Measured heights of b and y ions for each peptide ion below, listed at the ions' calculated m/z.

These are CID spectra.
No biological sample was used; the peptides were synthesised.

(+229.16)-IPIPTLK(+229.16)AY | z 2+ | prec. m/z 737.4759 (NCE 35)
343.254 : 39 [b1]
440.307 : 2 [b2]
461.284 : 5 [y6++]
553.391 : 10 [b3]
566.352 : 1 [y8++]
610.376 : 4 [y3]
611.420 : 8 [b7++]
646.939 : 9 [b8++]
723.460 : 2 [y4]
921.561 : 27 [y6]
1034.645 : 1 [y7]
1131.698 : 100 [y8]

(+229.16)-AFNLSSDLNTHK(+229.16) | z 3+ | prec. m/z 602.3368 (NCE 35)
188.642 : 1 [y1++]
257.171 : 34 [y2++]
301.207 : 5 [b1]
307.695 : 19 [y3++]
364.716 : 18 [y4++]
376.276 : 94 [y1]
421.258 : 67 [y5++]
448.276 : 8 [b2]
478.772 : 4 [y6++]
513.335 : 91 [y2]
522.288 : 9 [y7++]
562.319 : 26 [b3]
565.804 : 6 [y8++]
614.382 : 33 [y3]
622.346 : 3 [y9++]
675.403 : 37 [b4]
679.367 : 4 [y10++]
715.367 : 20 [b11++]
728.425 : 33 [y4]
752.901 : 4 [y11++]
762.435 : 14 [b5]
841.509 : 4 [y5]
849.467 : 8 [b6]
956.536 : 4 [y6]
964.494 : 100 [b7]
1043.568 : 2 [y7]
1077.578 : 23 [b8]
1130.600 : 2 [y8]
1191.621 : 11 [b9]
1292.668 : 9 [b10]

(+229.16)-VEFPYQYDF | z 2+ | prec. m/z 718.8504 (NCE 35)
281.113 : 19 [y2]
329.239 : 8 [b1]
444.177 : 39 [y3]
458.281 : 44 [b2]
572.235 : 97 [y4]
605.350 : 100 [b3]
702.402 : 28 [b4]
735.298 : 3 [y5]
832.351 : 47 [y6]
865.466 : 28 [b5]
979.420 : 14 [y7]
993.524 : 92 [b6]
1108.462 : 11 [y8]
1156.588 : 47 [b7]
1271.615 : 14 [b8]

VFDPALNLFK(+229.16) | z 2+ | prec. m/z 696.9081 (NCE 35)
247.144 : 2 [b2]
362.171 : 8 [b3]
376.276 : 42 [y1]
459.224 : 2 [b4]
516.326 : 100 [y7++]
523.344 : 56 [y2]
530.261 : 8 [b5]
573.840 : 42 [y8++]
636.428 : 25 [y3]
643.345 : 24 [b6]
647.374 : 3 [y9++]
750.471 : 38 [y4]
757.388 : 7 [b7]
863.555 : 4 [y5]
870.472 : 38 [b8]
934.592 : 2 [y6]
1017.540 : 19 [b9]
1031.645 : 10 [y7]
1146.672 : 10 [y8]

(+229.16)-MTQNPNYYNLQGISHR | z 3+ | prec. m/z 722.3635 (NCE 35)
312.178 : 1 [y2]
361.211 : 4 [b1]
399.210 : 15 [y3]
462.258 : 4 [b2]
462.754 : 6 [y8++]
512.294 : 7 [y4]
544.286 : 4 [y9++]
569.315 : 33 [y5]
590.317 : 15 [b3]
625.817 : 8 [y10++]
682.839 : 26 [y11++]
697.374 : 33 [y6]
704.360 : 100 [b4]
731.365 : 4 [y12++]
788.387 : 6 [y13++]
810.458 : 19 [y7]
852.416 : 3 [y14++]
902.940 : 3 [y15++]
915.456 : 17 [b6]
924.501 : 25 [y8]
995.986 : 14 [b15++]
1078.519 : 14 [b7]
1087.564 : 19 [y9]
1241.582 : 3 [b8]
1250.628 : 6 [y10]
1355.625 : 3 [b9]
1364.671 : 1 [y11]

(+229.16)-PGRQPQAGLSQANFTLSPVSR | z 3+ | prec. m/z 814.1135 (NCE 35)
270.676 : 3 [b3++]
273.156 : 3 [y5++]
327.223 : 3 [b1]
329.698 : 3 [y6++]
334.706 : 3 [b4++]
380.222 : 3 [y7++]
447.261 : 18 [b6++]
458.272 : 39 [y4]
482.780 : 11 [b7++]
511.291 : 37 [b8++]
540.346 : 8 [b3]
545.304 : 47 [y5]
546.296 : 13 [y10++]
567.833 : 42 [b9++]
610.325 : 8 [y11++]
611.349 : 58 [b10++]
653.841 : 5 [y12++]
658.388 : 42 [y6]
668.404 : 18 [b4]
675.378 : 87 [b11++]
710.897 : 100 [b12++]
738.894 : 11 [y14++]
759.436 : 95 [y7]
765.457 : 13 [b5]
767.918 : 63 [b13++]
774.412 : 21 [y15++]
838.442 : 5 [y16++]
841.452 : 47 [b14++]
886.968 : 5 [y17++]
891.976 : 55 [b15++]
893.515 : 26 [b6]
906.504 : 58 [y8]
948.518 : 55 [b16++]
950.997 : 3 [y18++]
964.553 : 11 [b7]
992.034 : 76 [b17++]
1020.547 : 66 [y9]
1021.574 : 50 [b8]
1040.561 : 13 [b18++]
1057.559 : 8 [y20++]
1090.095 : 13 [b19++]
1091.584 : 47 [y10]
1133.611 : 29 [b20++]
1134.658 : 55 [b9]
1219.643 : 24 [y11]
1221.690 : 18 [b10]
1306.675 : 26 [y12]
1420.786 : 5 [b12]
1772.929 : 3 [y17]